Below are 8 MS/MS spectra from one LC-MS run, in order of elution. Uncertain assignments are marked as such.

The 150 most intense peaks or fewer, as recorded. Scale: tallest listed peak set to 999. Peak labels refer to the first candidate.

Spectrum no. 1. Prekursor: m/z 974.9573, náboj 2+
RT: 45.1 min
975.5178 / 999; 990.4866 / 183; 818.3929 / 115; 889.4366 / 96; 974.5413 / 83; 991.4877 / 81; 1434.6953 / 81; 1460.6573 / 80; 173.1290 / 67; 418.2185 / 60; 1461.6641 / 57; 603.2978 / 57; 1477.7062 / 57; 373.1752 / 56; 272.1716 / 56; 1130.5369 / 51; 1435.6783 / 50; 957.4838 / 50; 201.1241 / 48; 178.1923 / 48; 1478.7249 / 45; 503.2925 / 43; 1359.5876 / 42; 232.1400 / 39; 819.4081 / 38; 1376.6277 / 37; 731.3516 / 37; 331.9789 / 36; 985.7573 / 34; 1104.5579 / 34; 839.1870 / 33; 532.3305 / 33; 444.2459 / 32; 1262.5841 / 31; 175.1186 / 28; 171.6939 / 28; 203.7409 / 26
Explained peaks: 175.1186 = y1 +R; 232.1400 = y2 +G; 418.2185 = y3 +W; 603.2978 = y5 +GQ; 731.3516 = y6 +Q; 818.3929 = y7 +S; 889.4366 = y8 +A; 990.4866 = y9 +T; 1262.5841 = y11 +DR(+0.98); 1376.6277 = y12 +N; 1477.7062 = y13 +T; 201.1241 = b2 +SL; 373.1752 = b4 +DG; 1130.5369 = y10-NH3; 1359.5876 = y12-NH3; 1460.6573 = y13-NH3; 173.1290 = a2; 991.4877 = y9+i; 1461.6641 = y13-NH3+i
Peptide: SLDGVTNDR(+0.98)TASQGQWGR
Match confidence: probable, 90%
Other candidates: none found
Molecular formula: C79H125N27O31; Error: -1.8 ppm

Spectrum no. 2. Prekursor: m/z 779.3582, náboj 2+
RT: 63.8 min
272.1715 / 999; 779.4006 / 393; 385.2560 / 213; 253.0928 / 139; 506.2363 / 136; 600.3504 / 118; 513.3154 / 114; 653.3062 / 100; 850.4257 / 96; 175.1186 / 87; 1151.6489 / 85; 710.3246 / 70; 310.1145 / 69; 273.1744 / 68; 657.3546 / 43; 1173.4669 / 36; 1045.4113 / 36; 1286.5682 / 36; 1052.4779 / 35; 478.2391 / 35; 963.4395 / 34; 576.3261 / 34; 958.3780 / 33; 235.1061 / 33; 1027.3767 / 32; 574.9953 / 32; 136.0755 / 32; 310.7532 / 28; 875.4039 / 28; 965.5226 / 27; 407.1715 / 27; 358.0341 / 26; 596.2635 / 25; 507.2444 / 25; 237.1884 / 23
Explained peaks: 175.1186 = y1 +R; 272.1715 = y2 +P; 385.2560 = y3 +L; 513.3154 = y4 +Q; 600.3504 = y5 +S; 1052.4779 = y9; 253.0928 = b2 +DH; 310.1145 = b3 +G; 407.1715 = b4 +P; 506.2363 = b5 +V; 653.3062 = b6 +F; 710.3246 = b7 +G; 958.3780 = b9 +PC(+47.98); 1045.4113 = b10 +S; 1173.4669 = b11 +Q; 1286.5682 = b12 +L; 1027.3767 = b10-H2O; 478.2391 = a5; 273.1744 = y2+i; 507.2444 = b5+i
Peptide: DHGPVFGPC(+47.98)SQLPR
Match confidence: probable, 90%
Other candidates: none found
Molecular formula: C66H100N20O22S; Error: -1.5 ppm

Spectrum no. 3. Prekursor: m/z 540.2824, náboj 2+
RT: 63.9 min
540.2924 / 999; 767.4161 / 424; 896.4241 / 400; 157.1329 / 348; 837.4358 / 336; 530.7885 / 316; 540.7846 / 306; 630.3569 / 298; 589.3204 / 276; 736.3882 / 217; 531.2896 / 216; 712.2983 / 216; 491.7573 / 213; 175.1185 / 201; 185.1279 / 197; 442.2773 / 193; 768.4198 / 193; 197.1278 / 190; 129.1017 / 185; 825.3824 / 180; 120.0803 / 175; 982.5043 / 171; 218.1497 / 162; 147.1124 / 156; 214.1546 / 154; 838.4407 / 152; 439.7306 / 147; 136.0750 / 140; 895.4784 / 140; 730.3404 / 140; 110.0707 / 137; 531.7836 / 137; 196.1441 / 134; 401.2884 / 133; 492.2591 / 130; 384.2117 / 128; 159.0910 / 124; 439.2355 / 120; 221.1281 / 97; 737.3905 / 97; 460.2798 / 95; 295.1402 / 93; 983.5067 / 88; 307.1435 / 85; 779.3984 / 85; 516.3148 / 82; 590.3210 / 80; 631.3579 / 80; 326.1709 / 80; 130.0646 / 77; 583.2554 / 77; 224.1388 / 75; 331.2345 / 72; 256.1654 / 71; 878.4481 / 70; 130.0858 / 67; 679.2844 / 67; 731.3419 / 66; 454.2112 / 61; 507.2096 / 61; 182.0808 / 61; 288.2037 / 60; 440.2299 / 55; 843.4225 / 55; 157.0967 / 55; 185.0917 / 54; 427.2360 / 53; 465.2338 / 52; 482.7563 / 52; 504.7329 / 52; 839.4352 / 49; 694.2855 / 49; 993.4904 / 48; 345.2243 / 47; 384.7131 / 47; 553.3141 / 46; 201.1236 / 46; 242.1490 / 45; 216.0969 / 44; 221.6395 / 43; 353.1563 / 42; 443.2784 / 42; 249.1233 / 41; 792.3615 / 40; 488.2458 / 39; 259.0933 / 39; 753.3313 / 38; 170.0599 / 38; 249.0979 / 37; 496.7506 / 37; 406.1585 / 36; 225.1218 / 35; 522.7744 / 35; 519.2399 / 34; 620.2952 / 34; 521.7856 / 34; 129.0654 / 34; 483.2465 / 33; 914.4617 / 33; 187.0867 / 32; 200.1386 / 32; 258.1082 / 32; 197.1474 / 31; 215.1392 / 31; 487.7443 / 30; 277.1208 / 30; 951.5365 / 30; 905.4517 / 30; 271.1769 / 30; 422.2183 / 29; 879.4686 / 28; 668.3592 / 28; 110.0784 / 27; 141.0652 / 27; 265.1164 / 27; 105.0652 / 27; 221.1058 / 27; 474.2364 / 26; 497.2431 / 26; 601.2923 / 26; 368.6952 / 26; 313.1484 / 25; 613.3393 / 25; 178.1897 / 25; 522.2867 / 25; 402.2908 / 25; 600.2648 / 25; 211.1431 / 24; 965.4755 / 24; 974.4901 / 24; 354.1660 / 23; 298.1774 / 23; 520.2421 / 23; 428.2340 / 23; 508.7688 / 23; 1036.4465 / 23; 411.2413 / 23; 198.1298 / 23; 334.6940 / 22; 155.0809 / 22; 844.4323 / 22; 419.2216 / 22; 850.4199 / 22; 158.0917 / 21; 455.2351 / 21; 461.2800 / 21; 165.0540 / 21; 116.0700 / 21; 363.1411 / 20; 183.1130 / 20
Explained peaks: 175.1185 = y1 +R; 288.2037 = y2 +I; 401.2884 = y3 +I; 516.3148 = y4 +D; 630.3569 = y5 +N; 767.4161 = y6 +H; 384.2117 = y6^2; 895.4784 = y7 +Q; 982.5043 = y8 +S; 491.7573 = y8^2; 185.0917 = b2 +PS; 313.1484 = b3 +Q; 679.2844 = b6 +HND; 792.3615 = b7 +I; 905.4517 = b8 +I; 158.0917 = y1-NH3; 271.1769 = y2-NH3; 613.3393 = y5-NH3; 878.4481 = y7-NH3; 439.2355 = y7-H2O^2; 439.7306 = y7-NH3^2; 965.4755 = y8-NH3; 482.7563 = y8-H2O^2; 483.2465 = y8-NH3^2; 295.1402 = b3-H2O; 157.0967 = a2; 353.1563 = internal-SQH; 110.0707 = imm H; 384.7131 = y6^2+i; 402.2908 = y3+i; 440.2299 = y7-NH3^2+i; 492.2591 = y8^2+i; 631.3579 = y5+i; 768.4198 = y6+i; 983.5067 = y8+i
Peptide: PSQHNDIIR
Match confidence: secure, 99%
Other candidates: none found
Molecular formula: C45H74N16O15; Error: -1.6 ppm

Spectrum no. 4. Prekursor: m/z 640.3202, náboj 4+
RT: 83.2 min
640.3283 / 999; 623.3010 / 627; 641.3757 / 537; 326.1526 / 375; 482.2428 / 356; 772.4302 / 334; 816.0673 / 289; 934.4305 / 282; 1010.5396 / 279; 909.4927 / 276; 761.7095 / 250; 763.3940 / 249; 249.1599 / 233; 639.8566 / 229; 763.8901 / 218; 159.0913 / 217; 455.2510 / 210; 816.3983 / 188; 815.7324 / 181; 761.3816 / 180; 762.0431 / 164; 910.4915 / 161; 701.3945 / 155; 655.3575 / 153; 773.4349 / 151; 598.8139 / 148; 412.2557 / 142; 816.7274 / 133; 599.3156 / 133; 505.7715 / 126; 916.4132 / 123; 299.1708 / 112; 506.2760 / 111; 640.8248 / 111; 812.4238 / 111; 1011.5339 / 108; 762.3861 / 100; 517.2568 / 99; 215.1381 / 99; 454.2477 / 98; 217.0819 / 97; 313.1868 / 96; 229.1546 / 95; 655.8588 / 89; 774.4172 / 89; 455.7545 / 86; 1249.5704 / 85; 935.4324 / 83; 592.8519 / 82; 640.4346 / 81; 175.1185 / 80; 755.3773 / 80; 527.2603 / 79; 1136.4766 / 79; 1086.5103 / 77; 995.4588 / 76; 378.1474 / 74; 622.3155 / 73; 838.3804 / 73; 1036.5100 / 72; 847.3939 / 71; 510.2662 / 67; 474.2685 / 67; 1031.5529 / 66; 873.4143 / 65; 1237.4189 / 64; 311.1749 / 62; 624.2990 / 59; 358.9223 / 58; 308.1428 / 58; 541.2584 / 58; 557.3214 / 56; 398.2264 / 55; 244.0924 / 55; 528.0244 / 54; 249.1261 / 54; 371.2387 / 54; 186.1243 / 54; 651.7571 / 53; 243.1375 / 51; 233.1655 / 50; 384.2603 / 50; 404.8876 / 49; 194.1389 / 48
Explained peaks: 175.1185 = y1 +R; 474.2685 = y4 +VGE(+14.02); 701.3945 = y6 +QV; 772.4302 = y7 +A; 909.4927 = y8 +H; 455.2510 = y8^2; 1010.5396 = y9 +T; 505.7715 = y9^2; 598.8139 = y10^2 +W; 655.3575 = y11^2 +L; 763.3940 = y13^2 +SE; 761.3816 = y20^3; 815.7324 = y21^3 +Y; 847.3939 = b7; 934.4305 = b8 +S; 517.2568 = b9^2 +V; 1249.5704 = b11 +SE; 916.4132 = b8-H2O; 249.1599 = a2; 217.0819 = internal-SE; 299.1708 = internal-AQV; 159.0913 = imm W; 455.7545 = y8^2+i; 506.2760 = y9^2+i; 599.3156 = y10^2+i; 655.8588 = y11^2+i; 761.7095 = y20^3+i; 762.0431 = y20^3+2i; 763.8901 = y13^2+i; 773.4349 = y7+i; 816.0673 = y21^3+i; 816.3983 = y21^3+2i; 816.7274 = y21^3+3i; 910.4915 = y8+i; 935.4324 = b8+i; 1011.5339 = y9+i
Peptide: IYSRPDDSVSELWTHAQVVGE(+14.02)R
Match confidence: probable, 85%
Other candidates: other (outside chance, 15%)
Molecular formula: C112H172N32O37; Error: -1.7 ppm

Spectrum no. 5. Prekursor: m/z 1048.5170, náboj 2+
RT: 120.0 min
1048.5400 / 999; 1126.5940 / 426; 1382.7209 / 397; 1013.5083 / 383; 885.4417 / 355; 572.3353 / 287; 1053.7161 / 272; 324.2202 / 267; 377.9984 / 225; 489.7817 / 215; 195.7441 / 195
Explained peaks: 885.4417 = y7; 1013.5083 = y8 +Q; 1126.5940 = y9 +L; 1382.7209 = y11 +QQ
Peptide: IQEDDLQQLQLFTEYGR
Match confidence: probable, 90%
Other candidates: none found
Molecular formula: C92H142N24O32; Error: -1.3 ppm

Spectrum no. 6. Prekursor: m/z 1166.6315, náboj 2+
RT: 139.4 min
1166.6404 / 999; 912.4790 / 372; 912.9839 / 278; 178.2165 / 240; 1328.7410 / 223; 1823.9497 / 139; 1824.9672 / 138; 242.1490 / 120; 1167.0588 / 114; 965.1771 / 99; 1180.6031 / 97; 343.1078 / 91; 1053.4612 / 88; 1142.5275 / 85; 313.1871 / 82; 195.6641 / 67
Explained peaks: 1823.9497 = y17; 912.4790 = y17^2; 242.1490 = b2 +LQ; 313.1871 = b3 +A; 912.9839 = y17^2+i; 1824.9672 = y17+i
Peptide: LQAPVPPDSVPSLQNMGLLLDK
Match confidence: uncertain, 60%
Other candidates: other (uncertain, 40%)

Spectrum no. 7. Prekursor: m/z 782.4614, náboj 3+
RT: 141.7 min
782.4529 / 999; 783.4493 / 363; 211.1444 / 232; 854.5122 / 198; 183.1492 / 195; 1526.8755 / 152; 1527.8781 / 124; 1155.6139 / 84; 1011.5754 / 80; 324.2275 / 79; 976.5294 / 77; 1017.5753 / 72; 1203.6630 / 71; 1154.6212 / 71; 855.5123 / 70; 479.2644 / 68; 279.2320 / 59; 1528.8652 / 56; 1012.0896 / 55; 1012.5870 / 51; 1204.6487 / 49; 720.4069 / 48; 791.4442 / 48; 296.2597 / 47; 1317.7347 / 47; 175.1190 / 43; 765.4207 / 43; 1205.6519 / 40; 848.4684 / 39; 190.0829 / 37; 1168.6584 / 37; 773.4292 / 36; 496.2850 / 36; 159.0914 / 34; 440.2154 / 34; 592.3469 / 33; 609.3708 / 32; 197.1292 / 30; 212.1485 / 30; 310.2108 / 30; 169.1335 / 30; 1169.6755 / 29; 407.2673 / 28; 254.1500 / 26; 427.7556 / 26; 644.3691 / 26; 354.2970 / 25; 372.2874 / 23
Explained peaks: 175.1190 = y1 +R; 644.3691 = y5; 854.5122 = y7 +PL; 427.7556 = y7^2; 1017.5753 = y8 +Y; 1203.6630 = y9 +W; 1526.8755 = y12 +PLI; 1011.5754 = y17^2; 211.1444 = b2 +PL; 324.2275 = b3 +L; 183.1492 = a2; 169.1335 = internal-PV-CO; 197.1292 = internal-PV; 254.1500 = internal-PVG; 310.2108 = internal-LPV; 496.2850 = internal-PVGNK; 159.0914 = imm W; 212.1485 = b2+i; 855.5123 = y7+i; 1527.8781 = y12+i
Peptide: PLLPVGNKPLIWYPLNLLER
Match confidence: probable, 90%
Other candidates: none found
Molecular formula: C114H181N27O26; Error: -2.0 ppm

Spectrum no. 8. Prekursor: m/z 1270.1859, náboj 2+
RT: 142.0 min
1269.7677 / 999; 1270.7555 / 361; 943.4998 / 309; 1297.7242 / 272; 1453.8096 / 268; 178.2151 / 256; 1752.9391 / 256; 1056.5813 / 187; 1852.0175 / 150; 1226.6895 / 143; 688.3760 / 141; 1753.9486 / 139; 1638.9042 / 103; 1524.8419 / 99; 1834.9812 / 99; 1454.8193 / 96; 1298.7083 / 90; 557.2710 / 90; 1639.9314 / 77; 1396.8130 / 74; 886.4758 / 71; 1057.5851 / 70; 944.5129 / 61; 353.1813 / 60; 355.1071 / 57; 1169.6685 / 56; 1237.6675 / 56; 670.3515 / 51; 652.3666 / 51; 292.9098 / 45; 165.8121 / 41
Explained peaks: 886.4758 = y7; 943.4998 = y8 +G; 1056.5813 = y9 +I; 1169.6685 = y10 +I; 1226.6895 = y11 +G; 1297.7242 = y12 +A; 1396.8130 = y13 +V; 1453.8096 = y14 +G; 1524.8419 = y15 +A; 1638.9042 = y16 +N; 1752.9391 = y17 +N; 688.3760 = b7; 1852.0175 = b20; 353.1813 = b4-H2O; 557.2710 = b6-H2O; 670.3515 = b7-H2O; 1834.9812 = b20-NH3; 1057.5851 = y9+i; 1454.8193 = y14+i; 1753.9486 = y17+i
Peptide: EAGLFGLVNNAGVAGIIGPTPW(+15.99)LTR
Match confidence: uncertain, 55%
Other candidates: EAGLFGLVNNAGVAGIIGPTP(+15.99)WLTR (outside chance, 20%); other (outside chance, 25%)
The site of the modification is ambiguous.

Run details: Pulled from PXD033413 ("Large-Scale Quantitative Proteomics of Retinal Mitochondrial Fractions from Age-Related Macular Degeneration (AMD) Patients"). The sample analysed here came from Homo sapiens. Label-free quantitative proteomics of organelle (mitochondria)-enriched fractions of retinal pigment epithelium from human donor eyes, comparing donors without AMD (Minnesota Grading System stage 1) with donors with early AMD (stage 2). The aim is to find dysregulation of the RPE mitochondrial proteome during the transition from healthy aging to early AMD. The sample: material: retinal pigment epithelium, organelle-enriched fraction; clinical group: no AMD (Minnesota Grading System stage 1). Peptides were produced with trypsin as the protease. Spectra were acquired on Orbitrap Fusion Lumos.